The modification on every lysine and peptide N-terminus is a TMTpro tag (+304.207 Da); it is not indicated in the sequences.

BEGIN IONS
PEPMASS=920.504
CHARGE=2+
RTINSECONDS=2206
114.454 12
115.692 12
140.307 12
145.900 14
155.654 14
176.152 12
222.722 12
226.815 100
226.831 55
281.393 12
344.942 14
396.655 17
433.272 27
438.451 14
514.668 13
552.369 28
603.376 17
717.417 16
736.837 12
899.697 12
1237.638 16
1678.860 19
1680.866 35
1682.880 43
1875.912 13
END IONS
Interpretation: QAVGGQAQEDTK
Probability correct: 90%
Molecular formula: C65[13C]14H132N18[15N]4O27 | Monoisotopic mass: 1838.9983 Da | Cleavages seen: 4 of 11 | Protein: Biopolymer transporter ExbD (Bd2376, Q6MKL2) | Residues the ladder does not order: A2-V3, Q6-D10, T11-K12
Fragment matches: 433.27 [b1], 552.37 [y2], 603.38 [b3], 717.42 [b5], 1237.64 [y9]

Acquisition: The sample material stems from Bdellovibrio bacteriovorus HD100. Conditions of this sample: strain: HD100 and K-12 MG1655; material: cell pellet; genotype: wild type; medium: Ca/HEPES buffer. Proteins were cut into peptides with trypsin. The instrument in this experiment was Orbitrap Fusion Lumos.